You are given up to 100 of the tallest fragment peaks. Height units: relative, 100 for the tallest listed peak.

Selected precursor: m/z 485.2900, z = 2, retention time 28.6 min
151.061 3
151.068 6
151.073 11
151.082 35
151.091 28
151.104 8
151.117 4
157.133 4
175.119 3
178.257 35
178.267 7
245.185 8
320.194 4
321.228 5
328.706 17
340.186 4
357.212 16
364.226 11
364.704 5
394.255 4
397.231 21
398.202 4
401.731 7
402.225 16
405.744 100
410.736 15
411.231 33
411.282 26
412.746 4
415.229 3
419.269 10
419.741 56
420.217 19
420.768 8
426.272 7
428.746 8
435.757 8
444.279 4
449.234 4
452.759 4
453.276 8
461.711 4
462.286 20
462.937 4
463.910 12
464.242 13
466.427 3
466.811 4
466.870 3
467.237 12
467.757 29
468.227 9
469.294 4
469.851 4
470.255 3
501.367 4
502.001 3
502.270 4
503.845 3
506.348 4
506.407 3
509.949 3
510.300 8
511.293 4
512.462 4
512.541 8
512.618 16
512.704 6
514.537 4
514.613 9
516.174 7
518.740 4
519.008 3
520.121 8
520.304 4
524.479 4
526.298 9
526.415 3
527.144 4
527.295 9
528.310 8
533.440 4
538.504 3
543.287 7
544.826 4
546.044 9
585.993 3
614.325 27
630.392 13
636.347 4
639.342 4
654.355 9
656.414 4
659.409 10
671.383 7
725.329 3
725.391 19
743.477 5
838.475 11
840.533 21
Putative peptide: (pyro)-QAKSKQAIL (very likely) / VAVGAQGAAIL (long shot)
Another sequence also explains some of the peaks.
PTMs: cyclisation to pyroglutamate on the N-terminus
Elemental formula: C43H76N12O13
Monoisotopic mass: 968.5655 Da
Bond coverage: 7 of 8
Protein: Endothelial differentiation-related factor 1 (EDF1, O60869)
Location: 21-29
Measured neutral mass: 968.565 Da
Fragment ions (top candidate): 245.185 is y2 | 394.255 is y7^2+ | 398.202 is b4 | 410.736 is b8-H2O^2+ | 411.231 is b8-NH3^2+ | 415.229 is internal SKQA | 419.741 is b8^2+ | 420.768 is y8-H2O^2+ | 426.272 is y4-H2O | 444.279 is y4 | 526.298 is b5 | 636.347 is b6-H2O | 654.355 is b6 | 659.409 is y6 | 725.391 is b7 | 838.475 is b8 | 840.533 is y8-H2O
Likely also present: TPTRASPQL (2+, m/z 485.77): 357.212 is y3 | 527.295 is b5 | 614.325 is b6 | 671.383 is y6

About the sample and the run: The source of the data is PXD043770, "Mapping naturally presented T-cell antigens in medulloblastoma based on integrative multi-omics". Taxonomy: Homo sapiens. Sample conditions: material: brain tumor tissue; clinical group: medulloblastoma; extract: HLA class I immunoprecipitation (W6/32). No protease digestion was performed before the peptides were measured. MS instrument: Orbitrap Fusion Lumos | fragmentation: CID.